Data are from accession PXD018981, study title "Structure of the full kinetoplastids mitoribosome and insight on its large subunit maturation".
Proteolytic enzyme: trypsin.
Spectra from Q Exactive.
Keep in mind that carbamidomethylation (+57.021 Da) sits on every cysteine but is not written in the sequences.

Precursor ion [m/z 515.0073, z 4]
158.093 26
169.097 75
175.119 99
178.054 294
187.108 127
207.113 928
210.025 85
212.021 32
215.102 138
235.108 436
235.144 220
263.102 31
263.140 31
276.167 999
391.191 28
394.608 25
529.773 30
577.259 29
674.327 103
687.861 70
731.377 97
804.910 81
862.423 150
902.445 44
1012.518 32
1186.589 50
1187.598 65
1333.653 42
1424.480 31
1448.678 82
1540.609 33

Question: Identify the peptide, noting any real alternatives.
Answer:
#1 AYVDFSSTKRVEPWDTR, 0.99

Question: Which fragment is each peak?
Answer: 175.119 y1; 276.167 y2; 391.191 y3; 674.327 y5; 902.445 y7; 529.773 y8++; 687.861 y11++; 731.377 y12++; 804.910 y13++; 862.423 y14++; 235.108 b2; 158.093 y1-NH3; 207.113 a2; 187.108 int VD-CO; 215.102 int VD; 235.144 int YV-CO; 263.102 int DF; 263.140 int YV

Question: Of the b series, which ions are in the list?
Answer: b2.

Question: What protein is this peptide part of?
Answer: Uncharacterized protein (LtaPh_2830000, A0A640KL84, Leishmania tarentolae), residues 67 to 83.

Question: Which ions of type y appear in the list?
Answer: y1, y2, y3, y5, y7, y8, y11, y12, y13 and y14.

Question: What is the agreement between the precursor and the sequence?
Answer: Referenced to the computed m/z of 515.0076, the error is -0.6 ppm.